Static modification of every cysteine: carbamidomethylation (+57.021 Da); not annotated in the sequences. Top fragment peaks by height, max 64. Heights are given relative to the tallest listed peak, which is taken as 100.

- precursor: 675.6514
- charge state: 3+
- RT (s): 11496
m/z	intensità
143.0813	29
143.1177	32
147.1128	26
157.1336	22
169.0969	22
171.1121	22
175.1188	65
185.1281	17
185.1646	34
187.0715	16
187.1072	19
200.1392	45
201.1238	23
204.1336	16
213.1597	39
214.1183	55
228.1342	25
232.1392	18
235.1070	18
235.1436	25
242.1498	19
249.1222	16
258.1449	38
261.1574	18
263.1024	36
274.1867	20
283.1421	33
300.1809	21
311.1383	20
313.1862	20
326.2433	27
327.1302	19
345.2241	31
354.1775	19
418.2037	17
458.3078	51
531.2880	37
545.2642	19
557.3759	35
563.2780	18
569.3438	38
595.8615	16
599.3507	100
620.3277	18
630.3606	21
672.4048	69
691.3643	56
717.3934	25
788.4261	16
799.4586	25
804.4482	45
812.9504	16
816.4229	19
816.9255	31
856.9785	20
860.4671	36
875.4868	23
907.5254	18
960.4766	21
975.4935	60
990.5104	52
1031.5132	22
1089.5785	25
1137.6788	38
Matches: {"AASFGMAGEEVDGMDVLAVR": "fairly high"}
PTMs: none | Molecular formula: C85H137N23O30S2 | Error: -1.0 ppm | Matched intensity: 21% | Backbone bonds with an ion: 9 of 19 | Precursor neutral mass: 2023.932 Da | Order not fixed by the main ion series: S3-V11, G13-M14
Assignments: 143.08 [b2] | 175.12 [y1] | 274.19 [y2] | 345.22 [y3] | 458.31 [y4] | 557.38 [y5] | 672.40 [y6] | 860.47 [y8] | 975.49 [y9]
Another precursor seems to contribute: FDVDAIASAISDK (2+, m/z 676.34): 147.11 [y1] | 263.10 [b2] | 620.33 [y6] | 691.36 [y7] | 804.45 [y8] | 875.49 [y9] | 990.51 [y10] | 1089.58 [y11]

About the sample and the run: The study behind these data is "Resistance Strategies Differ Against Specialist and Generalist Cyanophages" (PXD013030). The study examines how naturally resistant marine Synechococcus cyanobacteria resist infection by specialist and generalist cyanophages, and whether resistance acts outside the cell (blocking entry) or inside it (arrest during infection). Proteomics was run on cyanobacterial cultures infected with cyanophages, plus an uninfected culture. Sample conditions: organism: Synechococcus; treatment: uninfected. Proteins were cut into peptides with trypsin. Spectra were acquired by HCD fragmentation; the instrument was Q Exactive.